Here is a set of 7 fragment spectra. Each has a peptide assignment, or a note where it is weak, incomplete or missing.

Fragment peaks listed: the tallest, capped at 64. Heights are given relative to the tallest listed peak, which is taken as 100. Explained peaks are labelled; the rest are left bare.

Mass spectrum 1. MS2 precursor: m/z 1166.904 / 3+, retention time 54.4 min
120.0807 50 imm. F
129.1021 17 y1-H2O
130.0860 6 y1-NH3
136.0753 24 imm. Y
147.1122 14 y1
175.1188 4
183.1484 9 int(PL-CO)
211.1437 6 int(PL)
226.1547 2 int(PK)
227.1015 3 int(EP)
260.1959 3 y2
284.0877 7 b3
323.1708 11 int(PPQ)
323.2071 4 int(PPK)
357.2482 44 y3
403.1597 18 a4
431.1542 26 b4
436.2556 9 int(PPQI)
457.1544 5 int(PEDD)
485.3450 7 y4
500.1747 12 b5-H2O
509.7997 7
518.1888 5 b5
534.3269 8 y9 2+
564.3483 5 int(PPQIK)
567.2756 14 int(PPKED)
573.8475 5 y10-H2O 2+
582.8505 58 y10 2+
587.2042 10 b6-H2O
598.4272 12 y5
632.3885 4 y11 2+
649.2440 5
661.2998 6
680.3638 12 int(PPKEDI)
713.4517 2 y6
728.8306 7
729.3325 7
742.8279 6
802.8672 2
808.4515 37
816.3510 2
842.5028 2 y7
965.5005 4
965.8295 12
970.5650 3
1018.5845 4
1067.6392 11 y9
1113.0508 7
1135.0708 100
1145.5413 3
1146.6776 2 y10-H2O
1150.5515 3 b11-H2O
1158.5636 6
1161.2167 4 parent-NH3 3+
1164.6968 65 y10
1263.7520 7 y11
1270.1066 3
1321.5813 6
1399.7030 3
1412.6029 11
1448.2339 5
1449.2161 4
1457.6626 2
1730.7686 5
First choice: EN[Ammonia-loss]GFSSPPQIKDEPEDDGYFVPPKEDIKPLK (prob. 40%); alternatively something unlisted (prob. 60%)
Observed mass: 3497.690 Da

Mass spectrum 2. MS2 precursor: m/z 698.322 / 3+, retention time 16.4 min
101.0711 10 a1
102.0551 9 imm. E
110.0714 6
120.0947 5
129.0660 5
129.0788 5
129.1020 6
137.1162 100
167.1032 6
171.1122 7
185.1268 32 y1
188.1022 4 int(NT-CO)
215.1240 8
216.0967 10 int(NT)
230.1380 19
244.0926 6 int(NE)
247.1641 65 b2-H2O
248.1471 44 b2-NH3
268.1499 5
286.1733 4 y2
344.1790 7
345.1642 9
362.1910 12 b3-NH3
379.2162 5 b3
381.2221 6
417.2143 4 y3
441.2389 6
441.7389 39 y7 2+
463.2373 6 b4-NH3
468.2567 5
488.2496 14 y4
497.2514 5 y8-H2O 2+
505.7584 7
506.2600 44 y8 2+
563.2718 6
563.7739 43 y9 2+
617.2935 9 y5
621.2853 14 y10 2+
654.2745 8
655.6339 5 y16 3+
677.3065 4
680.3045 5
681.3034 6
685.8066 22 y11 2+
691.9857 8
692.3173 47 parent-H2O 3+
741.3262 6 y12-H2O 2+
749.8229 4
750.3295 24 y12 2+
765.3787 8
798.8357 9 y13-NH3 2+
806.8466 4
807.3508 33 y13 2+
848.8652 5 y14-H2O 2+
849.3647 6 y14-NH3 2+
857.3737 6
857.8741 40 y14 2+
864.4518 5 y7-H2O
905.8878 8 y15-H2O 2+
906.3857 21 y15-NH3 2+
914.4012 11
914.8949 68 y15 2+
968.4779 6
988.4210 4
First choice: QK[Label:13C(6)15N(2)]NTNEEDDEVR[Label:13C(6)15N(4)]EAMTR[Label:13C(6)15N(4)] (prob. 99%)
Mods: a heavy SILAC label on K2, a heavy SILAC label on R12 and a heavy SILAC label on R17 | Molecular formula: C62[13C]18H133N17[15N]10O35S | Calculated monoisotopic mass: 2091.9485 Da | Observed mass: 2091.944 Da

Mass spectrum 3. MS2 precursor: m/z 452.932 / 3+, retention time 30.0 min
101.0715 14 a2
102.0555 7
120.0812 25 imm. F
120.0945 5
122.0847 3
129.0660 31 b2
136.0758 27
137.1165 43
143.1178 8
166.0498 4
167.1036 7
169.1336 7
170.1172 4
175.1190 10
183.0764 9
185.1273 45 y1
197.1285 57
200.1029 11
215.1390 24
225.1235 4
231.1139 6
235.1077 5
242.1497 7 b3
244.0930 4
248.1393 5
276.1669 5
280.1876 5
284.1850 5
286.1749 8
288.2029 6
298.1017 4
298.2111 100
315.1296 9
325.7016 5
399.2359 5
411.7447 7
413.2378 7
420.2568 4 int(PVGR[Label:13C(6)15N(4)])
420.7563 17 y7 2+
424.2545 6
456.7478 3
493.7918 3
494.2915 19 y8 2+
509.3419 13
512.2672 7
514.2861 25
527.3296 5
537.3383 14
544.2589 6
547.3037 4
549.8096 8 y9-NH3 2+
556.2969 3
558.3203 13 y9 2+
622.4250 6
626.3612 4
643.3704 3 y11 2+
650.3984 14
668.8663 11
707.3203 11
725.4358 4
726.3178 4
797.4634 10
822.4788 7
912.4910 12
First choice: AGLQFPVGR[Label:13C(6)15N(4)]VHR[Label:13C(6)15N(4)] (prob. 99%)
Mods: a heavy SILAC label on R9 and a heavy SILAC label on R12 | Molecular formula: C48[13C]12H97N13[15N]8O14 | Calculated monoisotopic mass: 1355.7689 Da | Observed mass: 1355.774 Da

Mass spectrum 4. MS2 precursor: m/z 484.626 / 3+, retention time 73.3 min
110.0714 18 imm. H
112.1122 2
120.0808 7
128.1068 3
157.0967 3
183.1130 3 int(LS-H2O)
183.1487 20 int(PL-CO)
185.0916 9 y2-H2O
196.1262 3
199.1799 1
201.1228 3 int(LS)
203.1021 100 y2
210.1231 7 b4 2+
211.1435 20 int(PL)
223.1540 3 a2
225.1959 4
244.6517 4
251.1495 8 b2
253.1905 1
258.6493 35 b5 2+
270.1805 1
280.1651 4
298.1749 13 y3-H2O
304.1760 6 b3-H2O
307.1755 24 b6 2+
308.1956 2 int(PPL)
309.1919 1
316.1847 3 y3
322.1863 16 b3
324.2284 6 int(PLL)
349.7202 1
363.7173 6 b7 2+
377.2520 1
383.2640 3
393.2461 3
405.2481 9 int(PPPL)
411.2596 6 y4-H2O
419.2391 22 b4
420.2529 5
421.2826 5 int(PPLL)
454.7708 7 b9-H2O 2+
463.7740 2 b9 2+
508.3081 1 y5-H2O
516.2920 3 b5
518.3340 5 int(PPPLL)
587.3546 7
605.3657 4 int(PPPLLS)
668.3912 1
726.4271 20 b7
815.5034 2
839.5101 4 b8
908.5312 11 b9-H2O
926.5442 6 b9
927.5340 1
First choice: HLAPPPLLSPLLPS (prob. 99%)
Mods: none | Molecular formula: C70H114N16O17 | Calculated monoisotopic mass: 1450.8548 Da | Observed mass: 1450.856 Da

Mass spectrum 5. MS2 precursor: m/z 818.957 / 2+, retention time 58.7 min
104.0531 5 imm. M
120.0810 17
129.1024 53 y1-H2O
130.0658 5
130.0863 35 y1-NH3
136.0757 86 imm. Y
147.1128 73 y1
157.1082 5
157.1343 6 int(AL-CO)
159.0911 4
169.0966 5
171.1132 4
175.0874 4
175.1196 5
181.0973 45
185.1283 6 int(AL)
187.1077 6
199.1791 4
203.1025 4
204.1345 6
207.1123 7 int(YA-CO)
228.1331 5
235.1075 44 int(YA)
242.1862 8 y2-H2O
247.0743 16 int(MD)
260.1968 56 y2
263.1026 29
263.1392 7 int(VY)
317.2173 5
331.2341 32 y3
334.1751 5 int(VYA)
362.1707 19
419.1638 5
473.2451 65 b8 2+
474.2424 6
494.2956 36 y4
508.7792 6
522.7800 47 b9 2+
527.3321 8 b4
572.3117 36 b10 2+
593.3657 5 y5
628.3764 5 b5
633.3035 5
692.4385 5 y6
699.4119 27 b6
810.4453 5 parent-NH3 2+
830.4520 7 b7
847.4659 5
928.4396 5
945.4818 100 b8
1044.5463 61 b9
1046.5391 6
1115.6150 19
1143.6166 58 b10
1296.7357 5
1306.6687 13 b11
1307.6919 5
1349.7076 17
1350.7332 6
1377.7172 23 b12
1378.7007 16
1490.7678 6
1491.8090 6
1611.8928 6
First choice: RK[Acetyl]TVTAMDVVYALK (prob. 85%); alternatively something unlisted (prob. 15%)
Mods: acetylation on K2 | Molecular formula: C73H125N19O21S | Calculated monoisotopic mass: 1635.9018 Da | Observed mass: 1635.899 Da

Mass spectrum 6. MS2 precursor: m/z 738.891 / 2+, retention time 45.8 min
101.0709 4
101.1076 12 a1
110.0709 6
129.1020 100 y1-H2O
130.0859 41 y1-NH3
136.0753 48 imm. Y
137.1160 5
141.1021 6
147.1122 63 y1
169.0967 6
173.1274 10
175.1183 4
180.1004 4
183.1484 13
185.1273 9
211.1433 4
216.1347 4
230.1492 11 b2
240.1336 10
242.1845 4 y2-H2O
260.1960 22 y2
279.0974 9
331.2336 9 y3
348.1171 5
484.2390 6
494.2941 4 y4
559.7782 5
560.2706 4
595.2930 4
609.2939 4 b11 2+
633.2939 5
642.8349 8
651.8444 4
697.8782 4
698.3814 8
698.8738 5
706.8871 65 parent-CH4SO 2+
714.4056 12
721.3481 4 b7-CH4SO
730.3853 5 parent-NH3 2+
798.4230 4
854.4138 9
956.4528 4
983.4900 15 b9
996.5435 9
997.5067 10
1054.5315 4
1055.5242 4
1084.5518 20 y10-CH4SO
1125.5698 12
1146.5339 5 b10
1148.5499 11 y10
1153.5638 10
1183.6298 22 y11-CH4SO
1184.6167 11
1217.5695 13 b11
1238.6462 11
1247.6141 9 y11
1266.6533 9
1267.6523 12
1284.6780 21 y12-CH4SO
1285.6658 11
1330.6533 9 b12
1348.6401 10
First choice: KTVTAM[Oxidation]DVVYALK plus a sodium ion in place of a proton (+21.982 Da), site not determined (prob. 90%)
Observed mass: 1475.767 Da

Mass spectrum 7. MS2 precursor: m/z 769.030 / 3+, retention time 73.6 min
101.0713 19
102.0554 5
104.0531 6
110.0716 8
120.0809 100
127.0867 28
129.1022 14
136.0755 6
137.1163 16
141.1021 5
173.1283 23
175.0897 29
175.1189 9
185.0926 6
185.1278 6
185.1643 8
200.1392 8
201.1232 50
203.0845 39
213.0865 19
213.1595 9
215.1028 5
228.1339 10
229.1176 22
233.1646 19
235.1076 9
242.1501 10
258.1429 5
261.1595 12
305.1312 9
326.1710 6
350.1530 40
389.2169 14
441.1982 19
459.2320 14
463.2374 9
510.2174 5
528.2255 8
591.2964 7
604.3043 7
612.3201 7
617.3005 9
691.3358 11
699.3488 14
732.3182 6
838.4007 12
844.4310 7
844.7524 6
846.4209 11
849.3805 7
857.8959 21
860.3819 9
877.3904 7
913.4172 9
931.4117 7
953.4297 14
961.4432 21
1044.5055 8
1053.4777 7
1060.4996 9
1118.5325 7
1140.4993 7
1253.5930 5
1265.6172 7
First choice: no confident match
Observed mass: 2304.068 Da

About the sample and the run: Sample organism: Homo sapiens. Proteins were cut into peptides with trypsin. MS instrument: Q Exactive | fragmentation: HCD.